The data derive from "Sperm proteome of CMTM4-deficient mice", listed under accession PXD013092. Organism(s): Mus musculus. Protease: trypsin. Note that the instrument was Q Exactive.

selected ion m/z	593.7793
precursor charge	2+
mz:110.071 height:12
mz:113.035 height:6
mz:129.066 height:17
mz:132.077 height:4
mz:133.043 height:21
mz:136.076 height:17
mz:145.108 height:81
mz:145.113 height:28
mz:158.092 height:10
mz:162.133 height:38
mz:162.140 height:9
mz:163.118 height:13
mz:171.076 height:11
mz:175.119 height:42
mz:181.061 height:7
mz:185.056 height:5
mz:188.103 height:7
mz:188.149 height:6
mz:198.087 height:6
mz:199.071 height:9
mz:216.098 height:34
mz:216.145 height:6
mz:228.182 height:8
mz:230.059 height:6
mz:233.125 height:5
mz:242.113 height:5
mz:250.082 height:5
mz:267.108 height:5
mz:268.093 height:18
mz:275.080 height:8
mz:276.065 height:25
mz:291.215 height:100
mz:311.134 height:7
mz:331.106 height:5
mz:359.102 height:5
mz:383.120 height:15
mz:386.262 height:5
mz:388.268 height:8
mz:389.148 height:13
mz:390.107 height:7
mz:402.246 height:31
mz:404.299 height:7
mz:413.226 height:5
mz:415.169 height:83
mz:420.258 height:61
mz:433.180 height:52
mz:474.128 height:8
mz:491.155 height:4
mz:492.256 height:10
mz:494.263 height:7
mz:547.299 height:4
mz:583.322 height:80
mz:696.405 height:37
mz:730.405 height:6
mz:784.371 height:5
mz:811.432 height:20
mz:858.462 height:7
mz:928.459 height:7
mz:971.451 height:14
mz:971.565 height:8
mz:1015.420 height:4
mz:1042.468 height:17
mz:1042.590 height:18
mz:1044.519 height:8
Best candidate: TNC(cam)DLYEK(itraq4) 0.99
Calculated mass: 1185.5458 Da; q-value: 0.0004; Source protein: Albumin (Alb, P07724); Protein's organism: Mus musculus; Neutral mass: 1185.544 Da; Stretches of unproven order: T1-N2
Fragment matches:
m/z 133.043: imm(C(cam))
m/z 136.076: imm(Y)
m/z 145.108: intact tag
m/z 188.103: a2
m/z 198.087: b2-18
m/z 199.071: b2-17
m/z 216.098: b2
m/z 291.215: y1
m/z 359.102: b3-17
m/z 389.148: int(C(cam)DL)
m/z 390.107: int(NC(cam)D)
m/z 402.246: y2-18
m/z 420.258: y2
m/z 474.128: b4-17
m/z 491.155: b4
m/z 583.322: y3
m/z 696.405: y4
m/z 811.432: y5